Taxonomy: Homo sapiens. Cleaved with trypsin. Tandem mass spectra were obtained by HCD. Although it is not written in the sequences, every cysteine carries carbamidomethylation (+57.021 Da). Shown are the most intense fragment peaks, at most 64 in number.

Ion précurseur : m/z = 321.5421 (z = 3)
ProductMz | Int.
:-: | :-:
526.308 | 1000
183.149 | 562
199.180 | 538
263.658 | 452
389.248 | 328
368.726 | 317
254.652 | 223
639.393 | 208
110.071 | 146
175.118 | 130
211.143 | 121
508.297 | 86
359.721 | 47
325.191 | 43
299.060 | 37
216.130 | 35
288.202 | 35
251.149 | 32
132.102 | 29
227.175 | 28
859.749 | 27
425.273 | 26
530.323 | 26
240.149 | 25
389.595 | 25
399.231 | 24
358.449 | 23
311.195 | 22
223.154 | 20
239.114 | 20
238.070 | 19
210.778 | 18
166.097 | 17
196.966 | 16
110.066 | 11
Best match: LLPIHTLR 0.99
Modifications: none | Formula: C45H79N13O10 | Monoisotopic mass: 961.6073 Da | Matched intensity: 92% | Protein match: InaD-like protein (PATJ, Q8NI35) | Residues: 562-569 | Taxon: Homo sapiens | Precursor neutral mass: 961.604 Da | Residues the ladder does not order: none
Peak assignments: 110.07 immonium H | 175.12 y1 | 183.15 LP-CO internal | 199.18 a2 | 211.14 LP internal | 223.15 IH-CO internal | 227.18 b2 | 239.11 HT internal | 251.15 IH internal | 254.65 y4-H2O 2+ | 263.66 y4 2+ | 288.20 y2 | 311.20 y5-H2O 2+ | 359.72 y6-H2O 2+ | 368.73 y6 2+ | 389.25 y3 | 425.27 y7 2+ | 508.30 y4-H2O | 526.31 y4 | 639.39 y5